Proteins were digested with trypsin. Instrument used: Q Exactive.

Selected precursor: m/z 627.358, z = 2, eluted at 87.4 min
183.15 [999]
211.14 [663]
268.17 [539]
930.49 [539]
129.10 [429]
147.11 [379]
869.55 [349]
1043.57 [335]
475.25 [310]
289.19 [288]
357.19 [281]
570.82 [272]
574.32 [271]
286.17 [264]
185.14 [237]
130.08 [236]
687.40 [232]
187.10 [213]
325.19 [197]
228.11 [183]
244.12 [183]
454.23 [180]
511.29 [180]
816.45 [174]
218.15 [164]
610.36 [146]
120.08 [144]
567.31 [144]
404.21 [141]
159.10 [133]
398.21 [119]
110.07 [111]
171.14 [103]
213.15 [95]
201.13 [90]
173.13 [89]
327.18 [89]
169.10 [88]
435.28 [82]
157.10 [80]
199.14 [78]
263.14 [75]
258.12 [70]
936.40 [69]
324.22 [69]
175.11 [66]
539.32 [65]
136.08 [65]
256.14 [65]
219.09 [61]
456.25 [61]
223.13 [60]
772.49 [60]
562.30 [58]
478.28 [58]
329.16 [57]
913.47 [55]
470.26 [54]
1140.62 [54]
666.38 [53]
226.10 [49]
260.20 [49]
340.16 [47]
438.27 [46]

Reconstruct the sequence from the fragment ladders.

The uncharged mass of the precursor at m/z 627.358 (2+) is 1252.701 Da.

Beginning at water plus a proton (19.018), read the y ions from the C-terminus:
y1 147.11: +128.09 = K
y2 218.15: +71.04 = A
y3 289.19: +71.04 = A
y4 404.21: +115.02 = D
y5 475.25: +71.04 = A
y6 574.32: +99.07 = V
y7 687.40: +113.08 = L/I
y8 816.45: +129.05 = E
y9 930.49: +114.04 = N
y10 1043.57: +113.08 = L/I
y11 1140.62: +97.05 = P
Last y -> MH+ (whole peptide): 113.09 = L/I

Start at 1.007 (a proton) and follow the b series from the N-terminus:
b2 211.14: +210.13 = a mass that would fit L/I + P
b4 438.27: +227.13 = a mass that would fit A + R, or L/I + N, or Q + V
b5 567.31: +129.04 = E

The matching sequence is LPLNELVADAAK, which has a calculated mass of 1252.703 Da. These steps cannot tell L from I.

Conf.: almost certain, 99%
What each peak is:
129.10	y1-H2O
147.11	y1
183.15	a2
201.13	y2-NH3
211.14	b2
218.15	y2
289.19	y3
325.19	internal PLN
404.21	y4
438.27	b4
454.23	internal PLNE
456.25	internal NELV
470.26	internal LNEL
475.25	y5
539.32	a5
562.30	y11-NH3++
567.31	b5
570.82	y11++
574.32	y6
666.38	internal PLNELV
687.40	y7
816.45	y8
913.47	y9-NH3
930.49	y9
1043.57	y10
1140.62	y11